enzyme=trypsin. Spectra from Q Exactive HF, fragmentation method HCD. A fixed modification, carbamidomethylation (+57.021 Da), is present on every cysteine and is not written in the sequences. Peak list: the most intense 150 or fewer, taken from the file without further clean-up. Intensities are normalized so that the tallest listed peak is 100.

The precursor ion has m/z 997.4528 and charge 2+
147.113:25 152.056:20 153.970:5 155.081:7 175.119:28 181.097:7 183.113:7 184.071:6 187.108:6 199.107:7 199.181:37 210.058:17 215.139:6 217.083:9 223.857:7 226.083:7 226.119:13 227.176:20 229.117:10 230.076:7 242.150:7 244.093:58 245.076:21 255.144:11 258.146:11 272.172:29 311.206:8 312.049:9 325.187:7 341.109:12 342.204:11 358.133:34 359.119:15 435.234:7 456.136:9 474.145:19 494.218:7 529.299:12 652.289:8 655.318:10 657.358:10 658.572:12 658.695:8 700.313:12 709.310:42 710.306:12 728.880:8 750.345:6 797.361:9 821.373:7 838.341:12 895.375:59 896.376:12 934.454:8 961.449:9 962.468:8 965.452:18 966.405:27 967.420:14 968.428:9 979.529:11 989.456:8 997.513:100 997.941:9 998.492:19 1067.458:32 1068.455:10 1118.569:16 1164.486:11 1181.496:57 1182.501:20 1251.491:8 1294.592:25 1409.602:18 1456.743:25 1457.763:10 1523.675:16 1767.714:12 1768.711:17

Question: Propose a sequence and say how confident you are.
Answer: LIDENDLNTAGEGGCYPR
Est. probability: 99%

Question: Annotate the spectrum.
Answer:
  895.375 y8
  244.093 internal EN
  1181.496 y11
  709.310 y6
  199.181 a2
  1067.458 y10
  272.172 y2
  175.119 y1
  966.405 y9
  1294.592 y12
  245.076 internal DE
  227.176 b2
  1182.501 y11 iso1
  474.145 internal DEND
  1409.602 y13
  1768.711 y16 iso1
  1523.675 y14
  359.119 internal DEN
  341.109 internal DEN-18
  710.306 y6 iso1
  1767.714 y16
  896.376 y8 iso1
  700.313 b6
  838.341 y7
  1164.486 y11-17
  255.144 y2-17
  342.204 b3
  229.117 internal ID
  1068.455 y10 iso1
  217.083 internal DE-28
  652.289 y5
  435.234 y3
  230.076 internal ND
  226.083 internal EN-18

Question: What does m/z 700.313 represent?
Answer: The peak at m/z 700.313 belongs to b6, i.e. the first 6 residues (LIDEND), charge 1+.

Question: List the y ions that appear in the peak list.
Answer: y1, y2, y3, y5, y6, y7, y8, y9, y10, y11, y12, y13, y14 and y16.